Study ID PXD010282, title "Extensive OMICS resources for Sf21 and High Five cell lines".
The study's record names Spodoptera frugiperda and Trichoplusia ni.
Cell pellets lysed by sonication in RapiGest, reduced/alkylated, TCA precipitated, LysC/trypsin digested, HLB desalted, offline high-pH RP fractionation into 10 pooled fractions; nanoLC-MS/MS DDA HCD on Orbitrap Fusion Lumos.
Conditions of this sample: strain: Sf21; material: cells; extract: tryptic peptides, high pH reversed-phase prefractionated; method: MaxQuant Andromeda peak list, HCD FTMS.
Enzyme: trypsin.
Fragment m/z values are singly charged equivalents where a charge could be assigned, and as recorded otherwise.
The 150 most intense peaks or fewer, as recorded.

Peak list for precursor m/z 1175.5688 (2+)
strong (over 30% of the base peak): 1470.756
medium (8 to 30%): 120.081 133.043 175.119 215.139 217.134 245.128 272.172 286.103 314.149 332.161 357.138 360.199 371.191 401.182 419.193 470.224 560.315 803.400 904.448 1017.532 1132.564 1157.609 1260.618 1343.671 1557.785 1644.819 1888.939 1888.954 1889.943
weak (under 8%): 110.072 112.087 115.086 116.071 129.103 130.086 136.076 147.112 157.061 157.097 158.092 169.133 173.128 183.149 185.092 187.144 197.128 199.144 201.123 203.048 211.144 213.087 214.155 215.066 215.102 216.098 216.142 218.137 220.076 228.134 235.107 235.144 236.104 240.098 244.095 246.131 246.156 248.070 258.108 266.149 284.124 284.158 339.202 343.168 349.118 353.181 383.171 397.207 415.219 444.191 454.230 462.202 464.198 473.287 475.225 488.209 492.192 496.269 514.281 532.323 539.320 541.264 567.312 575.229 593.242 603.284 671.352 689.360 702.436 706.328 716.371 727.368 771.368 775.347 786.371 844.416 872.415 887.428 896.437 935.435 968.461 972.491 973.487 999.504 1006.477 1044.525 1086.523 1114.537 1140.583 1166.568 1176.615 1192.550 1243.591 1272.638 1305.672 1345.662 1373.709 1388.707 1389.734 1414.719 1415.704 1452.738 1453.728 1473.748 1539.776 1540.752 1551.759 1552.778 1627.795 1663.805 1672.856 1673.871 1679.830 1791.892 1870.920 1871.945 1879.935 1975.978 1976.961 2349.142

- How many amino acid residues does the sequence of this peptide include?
  Residue count: 21.

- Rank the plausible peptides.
  ITC[+57.0215]SPFSSPLQDITNESINAR (99%)

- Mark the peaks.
  175.119 y1, 246.156 y2, 360.199 y3, 473.287 y4, 560.315 y5, 689.360 y6, 803.400 y7, 904.448 y8, 1017.532 y9, 1132.564 y10, 1260.618 y11, 1373.709 y12, 1470.756 y13, 1557.785 y14, 1644.819 y15, 1791.892 y16, 1888.939 y17, 1975.978 y18, 215.139 b2, 462.202 b4, 706.328 b6, 158.092 y1-NH3, 671.352 y6-H2O, 786.371 y7-NH3, 887.428 y8-NH3, 1243.591 y11-NH3, 1452.738 y13-H2O, 1453.728 y13-NH3, 727.368 y13-NH3^2+, 1539.776 y14-H2O, 1540.752 y14-NH3, 1627.795 y15-NH3, 1870.920 y17-H2O, 197.128 b2-H2O, 444.191 b4-H2O, 775.347 b7-H2O, 187.144 a2, 1166.568 precursor-H2O^2+, 157.097 internal SP-CO, 173.128 internal SI-CO, 183.149 internal PL-CO, 185.092 internal SP, 201.123 internal SI, 211.144 internal PL, 216.098 internal TN, 217.134 internal PF-CO, 220.076 internal C[+57.0215]S-CO, 228.134 internal IN, 235.107 internal FS, 244.095 internal QD, 245.128 internal PF, 248.070 internal C[+57.0215]S, 314.149 internal SPF-H2O, 332.161 internal SPF, 339.202 internal PLQ, 349.118 internal TC[+57.0215]S, 419.193 internal SPFS, 454.230 internal PLQD, 492.192 internal C[+57.0215]SPF, 567.312 internal PLQDI, 112.087 Imm-R-NH3, 120.081 Imm-F, 133.043 Imm-C(cam), 216.142 b2 isotope, 218.137 internal PF-CO isotope, 246.131 internal PF isotope, 1889.943 y17 isotope

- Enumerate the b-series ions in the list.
  b2, b4 and b6.

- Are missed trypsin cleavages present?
  No missed cleavages.

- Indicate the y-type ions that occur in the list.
  y1, y2, y3, y4, y5, y6, y7, y8, y9, y10, y11, y12, y13, y14, y15, y16, y17 and y18.

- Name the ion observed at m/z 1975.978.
  m/z 1975.978 is due to y18, that is, the last 18 residues (SPFSSPLQDITNESINAR), charge 1+.